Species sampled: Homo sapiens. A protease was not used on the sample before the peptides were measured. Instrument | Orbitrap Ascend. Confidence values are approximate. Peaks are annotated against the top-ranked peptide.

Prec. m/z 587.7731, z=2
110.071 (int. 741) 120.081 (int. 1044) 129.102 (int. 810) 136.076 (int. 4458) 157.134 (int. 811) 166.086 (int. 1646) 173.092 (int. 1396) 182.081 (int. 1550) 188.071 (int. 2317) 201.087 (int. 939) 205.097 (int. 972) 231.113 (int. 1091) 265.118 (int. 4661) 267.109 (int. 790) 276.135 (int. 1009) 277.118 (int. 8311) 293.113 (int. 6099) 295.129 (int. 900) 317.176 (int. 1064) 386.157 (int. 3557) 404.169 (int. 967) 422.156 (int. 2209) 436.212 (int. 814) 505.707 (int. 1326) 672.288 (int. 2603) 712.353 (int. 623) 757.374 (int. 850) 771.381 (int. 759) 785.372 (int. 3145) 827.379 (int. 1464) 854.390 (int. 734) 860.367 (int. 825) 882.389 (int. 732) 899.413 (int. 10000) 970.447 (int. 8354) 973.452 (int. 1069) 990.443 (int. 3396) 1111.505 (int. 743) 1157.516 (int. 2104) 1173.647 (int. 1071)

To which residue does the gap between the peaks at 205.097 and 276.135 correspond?
Measured gap 71.038 versus residue mass 71.037: a match to alanine (A).

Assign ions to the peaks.
- y1 +W, 205.097
- y2 +A, 276.135
- y7, 771.381
- b2 +HE, 267.109
- b3 +H, 404.169
- b6 +PGN, 672.288
- b7 +L, 785.372
- b8 +N, 899.413
- b9 +A, 970.447
- b3-H2O, 386.157
- b8-NH3, 882.389
- a7, 757.374
- Imm-H, 110.071

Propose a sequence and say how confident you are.
HEHPGNLNAW
Assignment confidence: almost certain

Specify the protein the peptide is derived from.
Tetratricopeptide repeat protein 22 (TTC22, Q5TAA0), residues 94 to 103.